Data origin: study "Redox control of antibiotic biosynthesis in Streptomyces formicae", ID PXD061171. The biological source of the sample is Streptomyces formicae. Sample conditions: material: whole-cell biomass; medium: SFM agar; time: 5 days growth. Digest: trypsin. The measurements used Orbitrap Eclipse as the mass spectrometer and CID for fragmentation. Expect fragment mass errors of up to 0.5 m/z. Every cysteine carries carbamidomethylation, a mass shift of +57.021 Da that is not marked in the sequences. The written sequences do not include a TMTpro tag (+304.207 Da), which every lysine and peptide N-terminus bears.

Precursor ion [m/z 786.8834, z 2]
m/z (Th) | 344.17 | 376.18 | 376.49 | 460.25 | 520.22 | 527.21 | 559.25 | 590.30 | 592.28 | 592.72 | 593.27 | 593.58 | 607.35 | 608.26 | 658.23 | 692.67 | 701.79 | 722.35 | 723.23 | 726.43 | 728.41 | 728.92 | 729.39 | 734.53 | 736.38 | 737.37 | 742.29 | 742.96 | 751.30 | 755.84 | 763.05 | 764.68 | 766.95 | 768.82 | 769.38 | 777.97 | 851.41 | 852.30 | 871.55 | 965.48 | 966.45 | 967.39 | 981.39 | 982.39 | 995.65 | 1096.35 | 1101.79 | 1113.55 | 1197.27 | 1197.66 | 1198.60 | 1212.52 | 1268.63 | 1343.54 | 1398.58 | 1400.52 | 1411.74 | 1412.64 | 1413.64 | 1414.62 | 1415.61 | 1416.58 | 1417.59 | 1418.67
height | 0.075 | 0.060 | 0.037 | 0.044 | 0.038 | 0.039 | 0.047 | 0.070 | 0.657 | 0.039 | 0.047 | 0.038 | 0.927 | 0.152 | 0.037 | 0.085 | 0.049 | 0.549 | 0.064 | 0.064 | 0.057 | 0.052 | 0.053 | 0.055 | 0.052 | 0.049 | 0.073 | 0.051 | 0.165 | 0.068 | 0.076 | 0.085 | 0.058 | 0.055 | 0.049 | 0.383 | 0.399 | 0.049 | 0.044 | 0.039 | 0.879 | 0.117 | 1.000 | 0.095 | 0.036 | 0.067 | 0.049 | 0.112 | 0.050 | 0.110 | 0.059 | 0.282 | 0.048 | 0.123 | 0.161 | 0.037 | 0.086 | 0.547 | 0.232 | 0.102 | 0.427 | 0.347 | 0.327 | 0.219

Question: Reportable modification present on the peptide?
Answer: No, there is none to report.

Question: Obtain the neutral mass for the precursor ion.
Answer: The neutral mass is 1571.752 Da, from (m/z − 1.00728) × 2.

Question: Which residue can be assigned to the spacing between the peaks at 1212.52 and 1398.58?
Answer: Measured gap 186.06 versus residue mass 186.08: a match to tryptophan (W).

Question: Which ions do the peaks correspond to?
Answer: 344.17 is y2-NH3; 376.18 is b1; 460.25 is y3; 592.28 is b3; 607.35 is y4; 608.26 is y4 isotope; 722.35 is y5; 723.23 is y5 isotope; 736.38 is b5; 777.97 is parent-H2O++; 851.41 is b6; 852.30 is b6 isotope; 966.45 is b7; 967.39 is b7 isotope; 981.39 is y8; 982.39 is y8 isotope; 1113.55 is b8; 1197.66 is y10; 1198.60 is y10 isotope; 1212.52 is b9; 1398.58 is b10

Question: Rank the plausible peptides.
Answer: ATDGSDDFVWR (prob. 99%)

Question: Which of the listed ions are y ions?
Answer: y3, y4, y5, y8 and y10.

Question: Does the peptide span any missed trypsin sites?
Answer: Missed sites: 0.